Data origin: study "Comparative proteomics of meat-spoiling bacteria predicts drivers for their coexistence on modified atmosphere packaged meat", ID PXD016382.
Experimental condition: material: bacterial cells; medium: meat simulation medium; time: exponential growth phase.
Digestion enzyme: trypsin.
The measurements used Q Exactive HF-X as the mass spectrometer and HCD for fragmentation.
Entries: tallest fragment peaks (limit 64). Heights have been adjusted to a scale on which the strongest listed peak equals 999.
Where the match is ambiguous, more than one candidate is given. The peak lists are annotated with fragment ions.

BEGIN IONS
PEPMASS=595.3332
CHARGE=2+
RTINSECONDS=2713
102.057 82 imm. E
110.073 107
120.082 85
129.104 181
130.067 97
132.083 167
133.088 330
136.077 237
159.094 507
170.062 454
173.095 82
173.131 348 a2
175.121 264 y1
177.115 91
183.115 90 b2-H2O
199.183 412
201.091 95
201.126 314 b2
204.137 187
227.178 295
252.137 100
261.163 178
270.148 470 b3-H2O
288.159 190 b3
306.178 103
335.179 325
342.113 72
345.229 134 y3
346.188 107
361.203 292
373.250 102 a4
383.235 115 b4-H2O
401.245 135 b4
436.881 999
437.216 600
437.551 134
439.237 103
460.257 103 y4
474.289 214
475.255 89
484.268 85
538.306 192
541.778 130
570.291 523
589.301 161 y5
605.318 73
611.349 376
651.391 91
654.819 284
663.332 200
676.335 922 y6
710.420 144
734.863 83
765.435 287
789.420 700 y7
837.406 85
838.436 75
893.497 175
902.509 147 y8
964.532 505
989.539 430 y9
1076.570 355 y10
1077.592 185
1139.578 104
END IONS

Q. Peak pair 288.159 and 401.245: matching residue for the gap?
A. Difference 113.086, in line with leucine or isoleucine (L/I) (residue mass 113.084).

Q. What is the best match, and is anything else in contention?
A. {"ISSLLSEDVAR": "almost certain"}
Probably co-isolated: ILAQNIVTYR (2+), giving b2 (227.18) | y3 (439.24) | y4 (538.31) | y5 (651.39) | y6 (765.44) | y7 (893.50) | y8 (964.53)